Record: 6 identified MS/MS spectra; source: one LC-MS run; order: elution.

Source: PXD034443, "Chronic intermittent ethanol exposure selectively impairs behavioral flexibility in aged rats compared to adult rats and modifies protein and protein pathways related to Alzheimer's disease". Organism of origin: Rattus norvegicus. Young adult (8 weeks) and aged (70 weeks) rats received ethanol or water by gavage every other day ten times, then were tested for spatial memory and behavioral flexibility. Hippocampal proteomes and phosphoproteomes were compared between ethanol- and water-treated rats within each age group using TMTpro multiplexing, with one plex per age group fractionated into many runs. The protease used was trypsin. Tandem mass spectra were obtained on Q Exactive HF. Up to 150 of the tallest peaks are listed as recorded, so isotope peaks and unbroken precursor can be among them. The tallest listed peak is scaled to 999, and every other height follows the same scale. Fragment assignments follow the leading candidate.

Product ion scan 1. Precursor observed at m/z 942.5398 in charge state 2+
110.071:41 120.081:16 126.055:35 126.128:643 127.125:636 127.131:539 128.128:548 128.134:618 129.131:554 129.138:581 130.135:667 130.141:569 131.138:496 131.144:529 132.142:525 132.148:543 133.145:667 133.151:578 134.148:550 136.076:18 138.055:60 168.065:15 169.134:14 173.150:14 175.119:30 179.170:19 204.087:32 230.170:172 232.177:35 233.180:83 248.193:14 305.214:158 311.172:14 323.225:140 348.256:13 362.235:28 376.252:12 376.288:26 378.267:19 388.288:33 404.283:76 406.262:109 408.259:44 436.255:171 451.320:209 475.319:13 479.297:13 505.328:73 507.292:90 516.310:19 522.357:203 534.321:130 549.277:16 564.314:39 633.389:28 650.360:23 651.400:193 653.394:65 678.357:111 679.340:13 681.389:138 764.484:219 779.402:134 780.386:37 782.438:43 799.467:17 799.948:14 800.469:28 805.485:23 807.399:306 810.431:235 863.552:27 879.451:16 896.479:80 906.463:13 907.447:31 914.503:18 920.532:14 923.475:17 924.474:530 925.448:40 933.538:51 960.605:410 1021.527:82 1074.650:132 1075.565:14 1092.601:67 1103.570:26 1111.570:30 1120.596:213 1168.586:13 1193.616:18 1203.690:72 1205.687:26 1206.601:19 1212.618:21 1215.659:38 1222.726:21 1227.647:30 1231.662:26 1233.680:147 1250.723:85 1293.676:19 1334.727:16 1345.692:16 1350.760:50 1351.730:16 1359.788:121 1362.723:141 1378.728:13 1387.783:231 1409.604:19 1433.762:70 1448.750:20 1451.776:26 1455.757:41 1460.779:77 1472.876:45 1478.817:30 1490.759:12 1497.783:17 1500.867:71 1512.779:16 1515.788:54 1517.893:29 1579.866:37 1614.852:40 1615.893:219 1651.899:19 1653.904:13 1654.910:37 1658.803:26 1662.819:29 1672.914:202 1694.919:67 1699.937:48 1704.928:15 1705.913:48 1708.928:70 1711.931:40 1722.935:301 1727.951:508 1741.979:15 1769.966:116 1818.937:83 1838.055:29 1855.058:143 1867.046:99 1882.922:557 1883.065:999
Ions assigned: {"451.320": "y1 +K[+304.2071]", "522.357": "y2 +A", "651.400": "y3 +E", "764.484": "y4 +L", "863.552": "y5 +V", "960.605": "y6 +P", "1074.650": "y7 +N", "1203.690": "y8 +E", "1350.760": "y9 +F", "1478.817": "y10 +Q", "406.262": "b1 +[+304.2071]-T", "534.321": "b2 +Q", "681.389": "b3 +F", "810.431": "b4 +E", "924.474": "b5 +N", "1021.527": "b6 +P", "1120.596": "b7 +V", "1233.680": "b8 +L", "1362.723": "b9 +E", "1433.762": "b10 +A", "505.328": "y2-17", "633.389": "y3-18", "516.310": "b2-18", "906.463": "b5-18", "907.447": "b5-17", "1103.570": "b7-17", "1215.659": "b8-18", "1345.692": "b9-17", "378.267": "a1", "653.394": "a3", "782.438": "a4", "896.479": "a5", "1092.601": "a7", "1205.687": "a8", "1334.727": "a9", "933.538": "p-18^2", "311.172": "internal NPV", "120.081": "immonium F", "305.214": "cleaved tag", "126.128": "tag reporter", "127.125": "tag reporter", "127.131": "tag reporter", "128.128": "tag reporter", "128.134": "tag reporter", "129.131": "tag reporter", "129.138": "tag reporter", "130.135": "tag reporter", "130.141": "tag reporter", "131.138": "tag reporter", "131.144": "tag reporter", "132.142": "tag reporter", "132.148": "tag reporter", "133.145": "tag reporter", "133.151": "tag reporter", "134.148": "tag reporter"}
Peptide call: [+304.2071]-TQFENPVLEAK[+304.2071], near certain, 99%
Chemical formula: C73[13C]14H140N16[15N]4O25; Intensity explained: 66%; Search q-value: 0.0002; Taxon: Rattus norvegicus

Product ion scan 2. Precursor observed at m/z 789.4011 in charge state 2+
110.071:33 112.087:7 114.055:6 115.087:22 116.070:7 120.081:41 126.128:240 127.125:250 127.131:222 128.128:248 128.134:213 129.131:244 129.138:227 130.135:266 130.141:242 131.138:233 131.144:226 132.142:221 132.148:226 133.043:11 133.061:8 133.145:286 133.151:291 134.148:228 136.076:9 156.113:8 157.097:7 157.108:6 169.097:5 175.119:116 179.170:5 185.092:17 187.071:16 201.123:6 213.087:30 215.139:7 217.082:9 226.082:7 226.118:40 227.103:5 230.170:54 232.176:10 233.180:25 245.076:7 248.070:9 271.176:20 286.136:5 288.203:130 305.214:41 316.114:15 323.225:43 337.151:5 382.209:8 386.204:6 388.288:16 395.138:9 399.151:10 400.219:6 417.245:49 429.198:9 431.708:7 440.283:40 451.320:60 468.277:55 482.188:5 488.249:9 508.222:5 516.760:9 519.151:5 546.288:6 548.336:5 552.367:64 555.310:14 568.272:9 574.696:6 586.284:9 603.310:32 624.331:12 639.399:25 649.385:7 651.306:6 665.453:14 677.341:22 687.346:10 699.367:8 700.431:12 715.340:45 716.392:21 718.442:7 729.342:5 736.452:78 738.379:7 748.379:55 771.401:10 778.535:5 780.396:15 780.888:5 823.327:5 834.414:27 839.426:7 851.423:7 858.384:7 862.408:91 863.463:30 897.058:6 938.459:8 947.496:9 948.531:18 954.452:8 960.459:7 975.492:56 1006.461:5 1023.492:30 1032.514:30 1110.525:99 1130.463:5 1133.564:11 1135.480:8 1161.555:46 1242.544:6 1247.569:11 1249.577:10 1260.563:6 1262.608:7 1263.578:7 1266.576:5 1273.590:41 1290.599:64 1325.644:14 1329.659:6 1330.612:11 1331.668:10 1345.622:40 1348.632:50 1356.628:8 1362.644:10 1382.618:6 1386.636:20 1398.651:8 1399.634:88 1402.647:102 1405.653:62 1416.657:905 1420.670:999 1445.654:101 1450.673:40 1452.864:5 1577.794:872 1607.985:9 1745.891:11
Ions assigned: {"175.119": "y1 +R", "288.203": "y2 +L", "417.245": "y3 +E", "546.288": "y4 +E", "603.310": "y5 +G", "716.392": "y6 +L", "863.463": "y7 +F", "1023.492": "y8 +C[+57.0215]", "1110.525": "y9 +S", "468.277": "b1 +[+304.2071]-Y", "555.310": "b2 +S", "715.340": "b3 +C[+57.0215]", "862.408": "b4 +F", "975.492": "b5 +L", "1032.514": "b6 +G", "1161.555": "b7 +E", "1290.599": "b8 +E", "157.108": "y1-18", "271.176": "y2-17", "400.219": "y3-17", "586.284": "y5-17", "699.367": "y6-17", "1006.461": "y8-17", "440.283": "a1", "687.346": "a3", "834.414": "a4", "947.496": "a5", "1133.564": "a7", "1262.608": "a8", "780.396": "p-18^2", "1577.794": "p", "112.087": "immonium R-17", "120.081": "immonium F", "133.043": "immonium C(cam)", "136.076": "immonium Y", "305.214": "cleaved tag", "126.128": "tag reporter", "127.125": "tag reporter", "127.131": "tag reporter", "128.128": "tag reporter", "128.134": "tag reporter", "129.131": "tag reporter", "129.138": "tag reporter", "130.135": "tag reporter", "130.141": "tag reporter", "131.138": "tag reporter", "131.144": "tag reporter", "132.142": "tag reporter", "132.148": "tag reporter", "133.145": "tag reporter", "133.151": "tag reporter", "134.148": "tag reporter"}
Peptide call: [+304.2071]-YSC[+57.0215]FLGEELR, near certain, 99%
Chemical formula: C64[13C]7H109N15[15N]2O21S; Intensity explained: 62%; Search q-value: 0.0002; Taxon: Rattus norvegicus

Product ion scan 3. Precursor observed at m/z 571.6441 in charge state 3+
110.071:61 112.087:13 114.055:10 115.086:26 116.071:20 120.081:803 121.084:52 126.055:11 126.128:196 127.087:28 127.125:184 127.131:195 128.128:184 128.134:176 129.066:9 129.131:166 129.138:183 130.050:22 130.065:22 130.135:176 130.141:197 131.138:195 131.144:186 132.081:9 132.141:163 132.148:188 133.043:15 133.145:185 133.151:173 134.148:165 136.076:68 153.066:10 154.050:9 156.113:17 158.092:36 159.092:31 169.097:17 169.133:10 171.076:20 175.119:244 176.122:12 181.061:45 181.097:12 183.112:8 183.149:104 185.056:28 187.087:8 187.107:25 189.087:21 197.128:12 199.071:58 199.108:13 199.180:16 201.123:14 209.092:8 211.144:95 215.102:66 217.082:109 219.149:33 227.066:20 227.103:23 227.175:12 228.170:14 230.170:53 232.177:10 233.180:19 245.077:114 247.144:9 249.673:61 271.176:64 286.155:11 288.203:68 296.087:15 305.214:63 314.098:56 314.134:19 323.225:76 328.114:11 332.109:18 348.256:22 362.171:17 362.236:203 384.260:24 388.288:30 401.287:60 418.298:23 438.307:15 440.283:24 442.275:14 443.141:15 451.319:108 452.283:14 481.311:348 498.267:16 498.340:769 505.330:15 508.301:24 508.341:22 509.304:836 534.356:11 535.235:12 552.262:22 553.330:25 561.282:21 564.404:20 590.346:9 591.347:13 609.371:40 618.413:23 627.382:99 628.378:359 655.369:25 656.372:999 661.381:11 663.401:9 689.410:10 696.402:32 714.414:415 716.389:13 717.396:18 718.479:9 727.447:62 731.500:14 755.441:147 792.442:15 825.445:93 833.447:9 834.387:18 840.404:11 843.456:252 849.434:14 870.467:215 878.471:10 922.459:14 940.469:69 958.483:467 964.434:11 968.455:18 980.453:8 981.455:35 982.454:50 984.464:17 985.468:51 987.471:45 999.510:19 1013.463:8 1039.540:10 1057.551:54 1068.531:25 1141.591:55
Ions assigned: {"175.119": "y1 +R", "288.203": "y2 +L", "401.287": "y3 +L", "498.340": "y4 +P", "249.673": "y4^2", "627.382": "y5 +E", "714.414": "y6 +S", "843.456": "y7 +E", "958.483": "y8 +D", "1057.551": "y9 +V", "362.236": "b1 +[+304.2071]-G", "509.304": "b2 +F", "656.372": "b3 +F", "755.441": "b4 +V", "870.467": "b5 +D", "999.510": "b6 +E", "158.092": "y1-17", "271.176": "y2-17", "384.260": "y3-17", "609.371": "y5-18", "696.402": "y6-18", "825.445": "y7-18", "940.469": "y8-18", "1039.540": "y9-18", "1068.531": "b7-18", "481.311": "a2", "628.378": "a3", "727.447": "a4", "183.149": "internal PL-28", "187.107": "internal VD-28", "189.087": "internal ES-28", "199.071": "internal ES-18", "199.108": "internal EP-28", "199.180": "internal LL-28", "209.092": "internal EP-18", "211.144": "internal PL", "215.102": "internal VD", "217.082": "internal ES", "219.149": "internal FV-28", "227.066": "internal DE-18", "227.103": "internal EP", "227.175": "internal LL", "245.077": "internal DE", "247.144": "internal FV", "314.098": "internal DES-18", "314.134": "internal SEP", "332.109": "internal DES", "362.171": "internal FVD", "112.087": "immonium R-17", "120.081": "immonium F", "305.214": "cleaved tag", "126.128": "tag reporter", "127.125": "tag reporter", "127.131": "tag reporter", "128.128": "tag reporter", "128.134": "tag reporter", "129.131": "tag reporter", "129.138": "tag reporter", "130.135": "tag reporter", "130.141": "tag reporter", "131.138": "tag reporter", "131.144": "tag reporter", "132.141": "tag reporter", "132.148": "tag reporter", "133.145": "tag reporter", "133.151": "tag reporter", "134.148": "tag reporter", "121.084": "immonium F 13C", "176.122": "y1 13C"}
Peptide call: [+304.2071]-GFFVDESEPLLR, near certain, 99%
Chemical formula: C73[13C]7H122N16[15N]2O23; Intensity explained: 86%; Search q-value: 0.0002; Taxon: Rattus norvegicus

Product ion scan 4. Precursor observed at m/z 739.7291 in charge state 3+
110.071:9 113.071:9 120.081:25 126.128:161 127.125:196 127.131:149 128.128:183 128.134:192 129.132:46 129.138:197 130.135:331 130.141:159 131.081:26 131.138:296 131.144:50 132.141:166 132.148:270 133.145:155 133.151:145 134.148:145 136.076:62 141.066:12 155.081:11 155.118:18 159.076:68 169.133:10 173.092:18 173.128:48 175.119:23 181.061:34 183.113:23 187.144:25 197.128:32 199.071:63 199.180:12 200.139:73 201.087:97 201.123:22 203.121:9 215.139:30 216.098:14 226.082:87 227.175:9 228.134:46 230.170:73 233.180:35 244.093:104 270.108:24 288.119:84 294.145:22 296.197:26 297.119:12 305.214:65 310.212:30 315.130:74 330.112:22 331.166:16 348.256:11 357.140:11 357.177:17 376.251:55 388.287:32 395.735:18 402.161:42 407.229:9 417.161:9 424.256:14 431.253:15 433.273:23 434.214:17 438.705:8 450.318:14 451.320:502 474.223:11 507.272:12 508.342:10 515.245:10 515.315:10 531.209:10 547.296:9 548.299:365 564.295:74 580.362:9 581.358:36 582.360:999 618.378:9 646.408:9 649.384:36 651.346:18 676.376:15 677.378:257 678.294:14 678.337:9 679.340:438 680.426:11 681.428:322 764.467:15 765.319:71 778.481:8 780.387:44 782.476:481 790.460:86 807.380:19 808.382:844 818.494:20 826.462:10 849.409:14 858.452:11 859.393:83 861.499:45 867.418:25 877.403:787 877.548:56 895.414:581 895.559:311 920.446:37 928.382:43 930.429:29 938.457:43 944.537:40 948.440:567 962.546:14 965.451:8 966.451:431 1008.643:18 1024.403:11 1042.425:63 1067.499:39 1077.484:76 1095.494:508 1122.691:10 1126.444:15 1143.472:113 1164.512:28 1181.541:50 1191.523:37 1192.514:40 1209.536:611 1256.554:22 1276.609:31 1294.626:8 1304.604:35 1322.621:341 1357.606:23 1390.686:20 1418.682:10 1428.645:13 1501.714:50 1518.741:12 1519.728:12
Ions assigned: {"451.320": "y1 +K[+304.2071]", "582.360": "y2 +M", "681.428": "y3 +V", "782.476": "y4 +T", "895.559": "y5 +L", "1008.643": "y6 +I", "1122.691": "y7 +N", "376.251": "b1 +[+304.2071]-A", "433.273": "b2 +G", "548.299": "b3 +D", "679.340": "b4 +M", "808.382": "b5 +E", "895.414": "b6 +S", "966.451": "b7 +A", "1095.494": "b8 +E", "1209.536": "b9 +N", "1322.621": "b10 +I", "764.467": "y4-18", "877.548": "y5-18", "877.403": "b6-18", "948.440": "b7-18", "1077.484": "b8-18", "1191.523": "b9-18", "1192.514": "b9-17", "1304.604": "b10-18", "1418.682": "b11-17", "1518.741": "b12-18", "348.256": "a1", "651.346": "a4", "780.387": "a5", "867.418": "a6", "938.457": "a7", "1067.499": "a8", "1181.541": "a9", "1294.626": "a10", "131.081": "internal SA-28", "141.066": "internal SA-18", "159.076": "internal SA", "173.092": "internal AE-28", "173.128": "internal TV-28", "183.113": "internal TV-18", "187.144": "internal LT-28", "197.128": "internal LT-18", "199.180": "internal IL-28", "200.139": "internal NI-28", "201.087": "internal AE", "201.123": "internal TV", "215.139": "internal LT", "216.098": "internal EN-28", "226.082": "internal EN-18", "227.175": "internal IL", "228.134": "internal NI", "244.093": "internal EN", "270.108": "internal ESA-18", "288.119": "internal ESA", "297.119": "internal AEN-18", "315.130": "internal AEN", "357.177": "internal ENI", "402.161": "internal SAEN", "417.161": "internal ESAE", "305.214": "cleaved tag", "126.128": "tag reporter", "127.125": "tag reporter", "127.131": "tag reporter", "128.128": "tag reporter", "128.134": "tag reporter", "129.132": "tag reporter", "129.138": "tag reporter", "130.135": "tag reporter", "130.141": "tag reporter", "131.138": "tag reporter", "131.144": "tag reporter", "132.141": "tag reporter", "132.148": "tag reporter", "133.145": "tag reporter", "133.151": "tag reporter", "134.148": "tag reporter"}
Peptide call: [+304.2071]-AGDMESAENILTVMK[+304.2071], near certain, 99%
Chemical formula: C82[13C]14H163N19[15N]4O31S2; Intensity explained: 86%; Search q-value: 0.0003; Taxon: Rattus norvegicus
Likely also present: [+304.2071]-DSGIIATLTNYSENMER [z=3] - y1 175.119, b2 507.272, b3 564.295, b4 677.378, y6 765.319, b5 790.460, b6 861.499, y7 928.382, b7 962.546, y8 1042.425, y9 1143.472, y10 1256.554, y11 1357.606, y12 1428.645

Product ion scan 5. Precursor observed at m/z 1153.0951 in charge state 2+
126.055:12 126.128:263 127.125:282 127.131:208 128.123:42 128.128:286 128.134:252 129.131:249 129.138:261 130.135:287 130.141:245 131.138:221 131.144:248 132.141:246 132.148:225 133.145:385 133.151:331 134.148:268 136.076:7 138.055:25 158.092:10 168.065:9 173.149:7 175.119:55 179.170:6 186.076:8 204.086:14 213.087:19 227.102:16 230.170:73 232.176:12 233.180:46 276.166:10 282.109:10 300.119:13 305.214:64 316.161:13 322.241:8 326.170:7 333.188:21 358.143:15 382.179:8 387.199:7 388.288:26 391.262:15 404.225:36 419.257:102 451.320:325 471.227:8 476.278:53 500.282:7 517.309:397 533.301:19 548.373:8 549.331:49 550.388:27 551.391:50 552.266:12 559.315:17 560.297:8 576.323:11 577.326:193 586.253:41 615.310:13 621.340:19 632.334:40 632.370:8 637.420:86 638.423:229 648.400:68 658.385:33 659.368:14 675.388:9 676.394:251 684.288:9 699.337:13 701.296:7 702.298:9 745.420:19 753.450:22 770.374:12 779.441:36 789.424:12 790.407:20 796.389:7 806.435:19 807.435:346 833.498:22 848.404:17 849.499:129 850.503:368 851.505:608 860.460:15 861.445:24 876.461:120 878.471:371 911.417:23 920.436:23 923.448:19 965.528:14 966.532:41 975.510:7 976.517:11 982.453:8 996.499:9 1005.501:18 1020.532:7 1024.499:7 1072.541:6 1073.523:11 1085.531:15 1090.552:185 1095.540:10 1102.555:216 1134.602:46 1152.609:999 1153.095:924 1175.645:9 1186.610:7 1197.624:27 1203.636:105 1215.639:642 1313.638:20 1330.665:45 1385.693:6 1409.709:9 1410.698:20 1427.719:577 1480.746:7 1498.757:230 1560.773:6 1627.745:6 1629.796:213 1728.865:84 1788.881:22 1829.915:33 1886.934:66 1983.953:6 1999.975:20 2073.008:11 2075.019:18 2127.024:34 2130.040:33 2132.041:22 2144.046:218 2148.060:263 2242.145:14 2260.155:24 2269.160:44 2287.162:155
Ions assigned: {"175.119": "y1 +R", "276.166": "y2 +T", "333.188": "y3 +G", "404.225": "y4 +A", "517.309": "y5 +L", "632.334": "y6 +D", "745.420": "y7 +L", "876.461": "y8 +M", "1005.501": "y9 +E", "1102.555": "y10 +P", "1215.639": "y11 +L", "1330.665": "y12 +D", "1427.719": "y13 +P", "1498.757": "y14 +A", "1629.796": "y15 +M", "1728.865": "y16 +V", "1829.915": "y17 +T", "1886.934": "y18 +G", "419.257": "b1 +[+304.2071]-N", "476.278": "b2 +G", "577.326": "b3 +T", "676.394": "b4 +V", "807.435": "b5 +M", "878.471": "b6 +A", "1090.552": "b8 +PD", "1203.636": "b9 +L", "1560.773": "b12 +PEM", "1788.881": "b14 +LD", "158.092": "y1-17", "316.161": "y3-17", "387.199": "y4-17", "500.282": "y5-17", "615.310": "y6-17", "1085.531": "y10-17", "1197.624": "y11-18", "1313.638": "y12-17", "1409.709": "y13-18", "1410.698": "y13-17", "1480.746": "y14-18", "559.315": "b3-18", "560.297": "b3-17", "658.385": "b4-18", "659.368": "b4-17", "789.424": "b5-18", "790.407": "b5-17", "860.460": "b6-18", "861.445": "b6-17", "1072.541": "b8-18", "1073.523": "b8-17", "1186.610": "b9-17", "391.262": "a1", "549.331": "a3", "648.400": "a4", "779.441": "a5", "1175.645": "a9", "1153.095": "p^2", "213.087": "internal PD", "227.102": "internal PE", "326.170": "internal PDL", "358.143": "internal PEM", "471.227": "internal LPEM", "552.266": "internal PDLPE", "586.253": "internal PEMLD", "699.337": "internal PEMLDL", "305.214": "cleaved tag", "126.128": "tag reporter", "127.125": "tag reporter", "127.131": "tag reporter", "128.123": "tag reporter", "128.128": "tag reporter", "128.134": "tag reporter", "129.131": "tag reporter", "129.138": "tag reporter", "130.135": "tag reporter", "130.141": "tag reporter", "131.138": "tag reporter", "131.144": "tag reporter", "132.141": "tag reporter", "132.148": "tag reporter", "133.145": "tag reporter", "133.151": "tag reporter", "134.148": "tag reporter"}
Peptide call: [+304.2071]-NGTVMAPDLPEMLDLAGTR, near certain, 99%
Chemical formula: C92[13C]7H166N24[15N]2O32S2; Intensity explained: 70%; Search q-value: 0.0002; Taxon: Rattus norvegicus

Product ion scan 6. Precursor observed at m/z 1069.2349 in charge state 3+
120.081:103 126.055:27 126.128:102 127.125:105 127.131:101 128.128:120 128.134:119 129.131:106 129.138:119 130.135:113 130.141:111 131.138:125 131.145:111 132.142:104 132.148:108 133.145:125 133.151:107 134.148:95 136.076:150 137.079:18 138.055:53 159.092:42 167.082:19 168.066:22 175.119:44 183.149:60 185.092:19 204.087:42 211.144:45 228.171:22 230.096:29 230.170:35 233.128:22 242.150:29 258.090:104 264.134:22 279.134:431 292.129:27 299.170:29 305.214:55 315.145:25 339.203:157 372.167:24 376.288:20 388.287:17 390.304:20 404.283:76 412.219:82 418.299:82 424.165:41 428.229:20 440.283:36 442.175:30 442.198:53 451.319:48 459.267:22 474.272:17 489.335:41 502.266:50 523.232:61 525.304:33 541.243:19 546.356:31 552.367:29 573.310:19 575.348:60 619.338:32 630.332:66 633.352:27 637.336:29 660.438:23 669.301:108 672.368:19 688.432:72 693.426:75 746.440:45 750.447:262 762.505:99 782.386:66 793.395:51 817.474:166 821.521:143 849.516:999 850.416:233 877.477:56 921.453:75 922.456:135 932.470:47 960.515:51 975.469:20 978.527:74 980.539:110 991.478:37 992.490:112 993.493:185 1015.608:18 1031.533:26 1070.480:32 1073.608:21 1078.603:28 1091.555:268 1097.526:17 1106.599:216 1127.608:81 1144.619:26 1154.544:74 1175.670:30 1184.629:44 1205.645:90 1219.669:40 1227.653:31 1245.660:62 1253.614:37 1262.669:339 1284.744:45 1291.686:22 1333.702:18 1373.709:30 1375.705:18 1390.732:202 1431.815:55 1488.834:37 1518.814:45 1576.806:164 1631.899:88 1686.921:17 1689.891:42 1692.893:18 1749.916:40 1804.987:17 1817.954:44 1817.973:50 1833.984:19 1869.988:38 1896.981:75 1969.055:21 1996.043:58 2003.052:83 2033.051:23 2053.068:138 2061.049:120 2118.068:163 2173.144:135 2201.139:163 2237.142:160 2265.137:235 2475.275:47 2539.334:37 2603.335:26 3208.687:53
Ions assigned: {"175.119": "y1 +R", "459.267": "y4 +GQV", "573.310": "y5 +N", "630.332": "y6 +G", "793.395": "y7 +Y", "850.416": "y8 +G", "921.453": "y9 +A", "992.490": "y10 +A", "1091.555": "y11 +V", "2003.052": "y19", "418.299": "b1 +[+304.2071]-I", "489.335": "b2 +A", "546.356": "b3 +G", "693.426": "b4 +F", "750.447": "b5 +G", "849.516": "b6 +V", "1106.599": "b8 +PC[+57.0215]", "975.469": "y10-17", "390.304": "a1", "821.521": "a6", "1078.603": "a8", "242.150": "internal VAA", "292.129": "internal AGY", "299.170": "internal QGI", "372.167": "internal WQG", "412.219": "internal PSVQ", "428.229": "internal QLW", "442.175": "internal PC[+57.0215]PS", "525.304": "internal PSVQL", "541.243": "internal PC[+57.0215]PSV", "669.301": "internal PC[+57.0215]PSVQ", "120.081": "immonium F", "136.076": "immonium Y", "159.092": "immonium W", "305.214": "cleaved tag", "126.128": "tag reporter", "127.125": "tag reporter", "127.131": "tag reporter", "128.128": "tag reporter", "128.134": "tag reporter", "129.131": "tag reporter", "129.138": "tag reporter", "130.135": "tag reporter", "130.141": "tag reporter", "131.138": "tag reporter", "131.145": "tag reporter", "132.142": "tag reporter", "132.148": "tag reporter", "133.145": "tag reporter", "133.151": "tag reporter", "134.148": "tag reporter", "137.079": "immonium Y 13C"}
Peptide call: [+304.2071]-IAGFGVPC[+57.0215]PSVQLWQGIVAAGYGNGQVR, near certain, 99%
Chemical formula: C139[13C]7H226N38[15N]2O39S; Intensity explained: 46%; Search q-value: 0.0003